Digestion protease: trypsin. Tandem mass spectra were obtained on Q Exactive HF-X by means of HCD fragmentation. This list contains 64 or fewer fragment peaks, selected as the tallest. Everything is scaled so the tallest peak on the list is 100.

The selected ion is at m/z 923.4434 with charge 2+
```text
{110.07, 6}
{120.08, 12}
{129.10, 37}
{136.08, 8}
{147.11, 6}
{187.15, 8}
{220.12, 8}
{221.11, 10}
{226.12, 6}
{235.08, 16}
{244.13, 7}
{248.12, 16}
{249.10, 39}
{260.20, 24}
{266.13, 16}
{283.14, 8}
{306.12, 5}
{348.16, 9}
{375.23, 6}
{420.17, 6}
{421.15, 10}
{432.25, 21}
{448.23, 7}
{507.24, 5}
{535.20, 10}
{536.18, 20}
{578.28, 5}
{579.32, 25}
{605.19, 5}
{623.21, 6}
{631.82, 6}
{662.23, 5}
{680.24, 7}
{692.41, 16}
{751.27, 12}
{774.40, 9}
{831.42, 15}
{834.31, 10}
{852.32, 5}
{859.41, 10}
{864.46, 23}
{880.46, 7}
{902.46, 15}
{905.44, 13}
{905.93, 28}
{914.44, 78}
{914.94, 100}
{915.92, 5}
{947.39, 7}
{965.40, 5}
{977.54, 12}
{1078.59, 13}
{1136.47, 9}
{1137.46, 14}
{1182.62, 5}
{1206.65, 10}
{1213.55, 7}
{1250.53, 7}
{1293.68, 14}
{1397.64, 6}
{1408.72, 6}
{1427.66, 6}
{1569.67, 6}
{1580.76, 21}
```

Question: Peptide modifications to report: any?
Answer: No reportable modification.

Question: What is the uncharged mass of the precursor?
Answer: 1844.872 Da, from (m/z − 1.00728) × 2.

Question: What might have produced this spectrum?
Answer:
1. QHGDDSGATLGDIFGDKL	0.99

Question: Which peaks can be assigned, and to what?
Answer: 110.07 [imm H]; 120.08 [imm F]; 244.13 [int(DK)]; 248.12 [b2-H2O]; 249.10 [b2-NH3]; 260.20 [y2]; 266.13 [b2]; 306.12 [b3-NH3]; 375.23 [y3]; 420.17 [b4-H2O]; 421.15 [b4-NH3]; 432.25 [y4]; 448.23 [int(FGDK)]; 535.20 [b5-H2O]; 536.18 [b5-NH3]; 579.32 [y5]; 623.21 [b6-NH3]; 680.24 [b7-NH3]; 692.41 [y6]; 751.27 [b8-NH3]; 852.32 [b9-NH3]; 859.41 [y17^2+]; 864.46 [y8]; 914.44 [prec-H2O^2+]; 914.94 [prec-NH3^2+]; 965.40 [b10-NH3]; 977.54 [y9]; 1078.59 [y10]; 1136.47 [b12-H2O]; 1137.46 [b12-NH3]; 1206.65 [y12]; 1250.53 [b13-NH3]; 1293.68 [y13]; 1408.72 [y14]; 1569.67 [b16-NH3]; 1580.76 [y16]

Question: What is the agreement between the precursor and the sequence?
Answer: Error in ppm: +9.8 (calculated m/z 923.4343).